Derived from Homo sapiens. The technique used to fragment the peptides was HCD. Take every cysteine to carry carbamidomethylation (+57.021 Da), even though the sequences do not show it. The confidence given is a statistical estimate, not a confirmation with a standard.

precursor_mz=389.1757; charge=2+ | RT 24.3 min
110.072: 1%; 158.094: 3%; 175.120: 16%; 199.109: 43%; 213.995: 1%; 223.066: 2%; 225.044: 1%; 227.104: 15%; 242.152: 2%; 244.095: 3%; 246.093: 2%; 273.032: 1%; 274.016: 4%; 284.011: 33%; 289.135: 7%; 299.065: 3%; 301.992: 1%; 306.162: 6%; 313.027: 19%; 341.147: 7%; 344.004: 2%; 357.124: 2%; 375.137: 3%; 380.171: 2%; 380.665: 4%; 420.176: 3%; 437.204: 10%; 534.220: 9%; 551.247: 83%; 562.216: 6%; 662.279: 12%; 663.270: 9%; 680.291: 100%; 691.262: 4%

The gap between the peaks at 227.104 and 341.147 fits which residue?
The difference is 114.043, which corresponds to asparagine (N), residue mass 114.043.

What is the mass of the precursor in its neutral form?
776.337 Da, which is the difference m/z − 1.00728 multiplied by 2.

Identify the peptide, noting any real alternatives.
PENMMR
Confidence: secure, 99%

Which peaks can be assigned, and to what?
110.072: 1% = ?; 158.094: 3% = y1-NH3; 175.120: 16% = y1; 199.109: 43% = a2; 213.995: 1% = ?; 223.066: 2% = ?; 225.044: 1% = ?; 227.104: 15% = b2; 242.152: 2% = ?; 244.095: 3% = int. EN; 246.093: 2% = int. NM; 273.032: 1% = ?; 274.016: 4% = ?; 284.011: 33% = ?; 289.135: 7% = y2-NH3; 299.065: 3% = ?; 301.992: 1% = ?; 306.162: 6% = y2; 313.027: 19% = ?; 341.147: 7% = b3; 344.004: 2% = ?; 357.124: 2% = int. ENM-H2O; 375.137: 3% = int. ENM; 380.171: 2% = parent-H2O 2+; 380.665: 4% = parent-NH3 2+; 420.176: 3% = y3-NH3; 437.204: 10% = y3; 534.220: 9% = y4-NH3; 551.247: 83% = y4; 562.216: 6% = ?; 662.279: 12% = y5-H2O; 663.270: 9% = y5-NH3; 680.291: 100% = y5; 691.262: 4% = ?

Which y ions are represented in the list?
y1, y2, y3, y4 and y5.

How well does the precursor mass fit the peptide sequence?
Referenced to the computed m/z of 389.1727, the error is +7.6 ppm.